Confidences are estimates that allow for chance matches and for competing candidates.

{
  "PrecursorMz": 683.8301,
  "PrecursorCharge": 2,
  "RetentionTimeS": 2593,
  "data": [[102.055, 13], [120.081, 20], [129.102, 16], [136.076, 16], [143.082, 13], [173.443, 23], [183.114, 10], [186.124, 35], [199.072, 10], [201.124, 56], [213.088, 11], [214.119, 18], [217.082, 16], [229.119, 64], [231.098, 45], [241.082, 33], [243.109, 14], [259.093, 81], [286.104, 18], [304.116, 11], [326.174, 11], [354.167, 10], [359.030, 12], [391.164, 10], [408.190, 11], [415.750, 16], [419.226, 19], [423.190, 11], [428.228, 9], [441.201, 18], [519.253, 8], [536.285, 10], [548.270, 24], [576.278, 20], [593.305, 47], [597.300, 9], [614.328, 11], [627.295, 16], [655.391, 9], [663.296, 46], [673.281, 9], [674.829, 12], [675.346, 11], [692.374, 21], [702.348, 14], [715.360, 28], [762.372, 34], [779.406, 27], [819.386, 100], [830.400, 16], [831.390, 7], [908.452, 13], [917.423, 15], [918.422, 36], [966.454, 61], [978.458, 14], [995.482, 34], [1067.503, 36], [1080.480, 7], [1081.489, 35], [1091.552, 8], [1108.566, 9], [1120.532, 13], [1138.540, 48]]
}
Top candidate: EEISESVGKNQF (very high)
Elemental formula: C58H91N15O23 | Theoretical neutral mass: 1365.6412 Da | Bonds covered: 8 of 11 | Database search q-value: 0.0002 | Taxon: Homo sapiens | Precursor neutral mass: 1365.646 Da
Assignments: a1 102.055, imm F 120.081, a2 231.098, b2-H2O 241.082, b2 259.093, internal-SES-H2O 286.104, internal-SES 304.116, b3-H2O 354.167, y3-NH3 391.164, y3 408.190, internal-GKNQ 428.228, b4-H2O 441.201, y4-NH3 519.253, y4 536.285, y5-NH3 576.278, y5 593.305, precursor-H2O^2 674.829, y6-NH3 675.346, y6 692.374, y7 779.406, y8 908.452, y9-NH3 978.458, y9 995.482, y10 1108.566

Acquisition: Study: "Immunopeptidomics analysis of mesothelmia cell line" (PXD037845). Sample organism: Homo sapiens. HLA class I immunopeptidome of a patient-derived epithelioid mesothelioma cell line, explored to find candidate tumor antigens (cancer testis antigens, endogenous retrovirus-derived and modified peptides) for vaccines. HLA-I peptides were immunoprecipitated from one cell line and fractionated into 10 pooled RP-HPLC fractions, each analysed by LC-MS/MS. Cryomilled cells lysed in IGEPAL buffer; HLA-I complexes captured with W6/32 antibody, eluted with 10% acetic acid, RP-HPLC fractionated into 48 fractions concatenated to 10; nanoLC C18 Orbitrap Fusion DDA, HCD, no enzyme. Data were acquired on peptides that had not been treated with a protease. MS used: Orbitrap Fusion.